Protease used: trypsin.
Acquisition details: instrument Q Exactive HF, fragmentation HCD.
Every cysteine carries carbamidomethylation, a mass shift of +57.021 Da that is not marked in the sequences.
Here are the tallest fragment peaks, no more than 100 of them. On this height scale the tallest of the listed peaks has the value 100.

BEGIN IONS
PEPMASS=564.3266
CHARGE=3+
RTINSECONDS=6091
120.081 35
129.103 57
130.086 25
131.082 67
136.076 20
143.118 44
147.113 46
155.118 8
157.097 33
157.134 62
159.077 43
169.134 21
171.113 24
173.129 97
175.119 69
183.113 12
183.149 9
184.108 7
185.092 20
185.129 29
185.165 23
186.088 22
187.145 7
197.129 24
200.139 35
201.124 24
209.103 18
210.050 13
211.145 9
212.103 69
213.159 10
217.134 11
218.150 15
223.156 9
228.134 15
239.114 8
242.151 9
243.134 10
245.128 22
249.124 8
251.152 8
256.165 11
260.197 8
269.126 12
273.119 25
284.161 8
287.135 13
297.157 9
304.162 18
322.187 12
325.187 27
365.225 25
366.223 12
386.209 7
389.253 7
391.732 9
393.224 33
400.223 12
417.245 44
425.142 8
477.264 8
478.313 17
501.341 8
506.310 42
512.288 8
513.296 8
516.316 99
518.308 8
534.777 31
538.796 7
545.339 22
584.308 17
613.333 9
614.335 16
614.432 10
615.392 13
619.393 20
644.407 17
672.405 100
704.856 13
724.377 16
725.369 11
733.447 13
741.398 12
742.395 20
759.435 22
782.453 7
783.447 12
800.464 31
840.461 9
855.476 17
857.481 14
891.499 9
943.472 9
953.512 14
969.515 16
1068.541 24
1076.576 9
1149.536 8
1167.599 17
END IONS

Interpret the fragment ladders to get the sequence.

The precursor, m/z 564.3266 with charge state 3+, has neutral mass 1689.958 Da.

The y-ion series, read from the C-terminus, with a start of 19.018 (water plus a proton):
y1 175.119: +156.101 = R
y2 304.162: +129.043 = E
y3 417.245: +113.083 = L/I
y4 516.316: +99.071 = V
y? 672.405: +156.089 = tentatively R, or G + V, order unknown
y? 800.464: +128.059 = Q
y? 857.481: +57.017 = G
Whole peptide (MH+) minus the last y ion: 833.48 = a gap, left open

From a start of one proton (1.007), the b ions read from the N-terminal end:
b2 185.129: +184.122 = tentatively A + L/I, order unknown
b3 256.165: +71.036 = A
b4 393.224: +137.059 = H
b5 506.310: +113.086 = L/I
b6 619.393: +113.083 = L/I
b? 891.499: +272.106 = a gap, left open
b? 1076.576: +185.077 = tentatively A + N, or G + Q, order unknown

Joining the ladders at b 619.393 and y 857.481: 215.10 = tentatively N + T, or Q + S, order unknown
Joining the ladders at b 1076.576 and y 672.405: 57.01 = G
Joining the ladders at b 1076.576 and y 516.316: 99.08 = V

From these steps alone: <gap 184.122>AHLL<gap 215.10>GQGVVLER. Each L may be isoleucine.

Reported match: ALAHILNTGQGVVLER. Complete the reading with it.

184.122 = AL (calculated 184.121)
215.10 = NT (calculated 215.091)
Whole peptide: calculated 1689.953 Da, measured 1689.958.

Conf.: 99%
Ion assignments:
175.119 → y1
304.162 → y2
417.245 → y3
516.316 → y4
672.405 → y6
800.464 → y7
857.481 → y8
185.129 → b2
256.165 → b3
393.224 → b4
506.310 → b5
619.393 → b6
891.499 → b9
1076.576 → b11
538.796 → b11 2+
287.135 → y2-NH3
400.223 → y3-NH3
782.453 → y7-H2O
783.447 → y7-NH3
391.732 → y7-H2O 2+
840.461 → y8-NH3
157.134 → a2
478.313 → a5
273.119 → int(NTG)
322.187 → int(LAH)